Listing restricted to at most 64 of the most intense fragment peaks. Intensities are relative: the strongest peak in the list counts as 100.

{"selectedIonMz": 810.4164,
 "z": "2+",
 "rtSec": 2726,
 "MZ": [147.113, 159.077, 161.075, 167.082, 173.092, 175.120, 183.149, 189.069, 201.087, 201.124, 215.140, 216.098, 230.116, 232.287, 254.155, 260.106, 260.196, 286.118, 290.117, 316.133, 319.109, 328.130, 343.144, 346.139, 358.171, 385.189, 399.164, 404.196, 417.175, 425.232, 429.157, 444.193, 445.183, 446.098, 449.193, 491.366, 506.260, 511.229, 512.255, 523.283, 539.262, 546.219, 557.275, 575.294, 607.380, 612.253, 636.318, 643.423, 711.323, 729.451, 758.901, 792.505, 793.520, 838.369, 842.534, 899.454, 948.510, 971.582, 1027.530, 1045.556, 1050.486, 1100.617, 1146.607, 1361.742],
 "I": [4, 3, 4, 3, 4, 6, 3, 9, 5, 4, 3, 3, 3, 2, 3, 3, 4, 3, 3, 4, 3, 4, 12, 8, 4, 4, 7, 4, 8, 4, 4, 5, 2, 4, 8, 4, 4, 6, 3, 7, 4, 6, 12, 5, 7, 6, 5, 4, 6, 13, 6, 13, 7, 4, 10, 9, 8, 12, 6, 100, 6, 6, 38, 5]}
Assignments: 147.113 y(1), 948.510 y(8), 1045.556 y(9), 523.283 y(9)++, 1146.607 y(10), 189.069 b(2), 260.106 b(3), 343.144 b(4)-H2O, 557.275 b(6)-H2O, 161.075 a(2), 173.092 int(AT), 215.140 int(TL)
Plausible peptides: {"GMATLTPPIEGYLEK": "90%"}
Monoisotopic mass: 1618.8276 Da; Error: -5.8 ppm; Backbone bonds with an ion: 6 of 14; Order not fixed by the main ion series: G1-M2, T4-L5, P8-E14

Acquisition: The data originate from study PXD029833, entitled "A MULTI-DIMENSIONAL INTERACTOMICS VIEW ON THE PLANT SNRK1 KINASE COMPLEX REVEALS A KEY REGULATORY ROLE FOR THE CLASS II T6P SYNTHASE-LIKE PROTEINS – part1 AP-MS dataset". Material from Arabidopsis thaliana was analysed. The study maps the protein interaction landscape of the plant SnRK1 kinase complex in Arabidopsis. This part holds affinity purification–mass spectrometry runs of GSrhino-tagged SnRK1 subunits and interactors, expressed in cell cultures or seedlings, with some experiments using DSP cross-linking or digitonin. Cleavage enzyme: trypsin.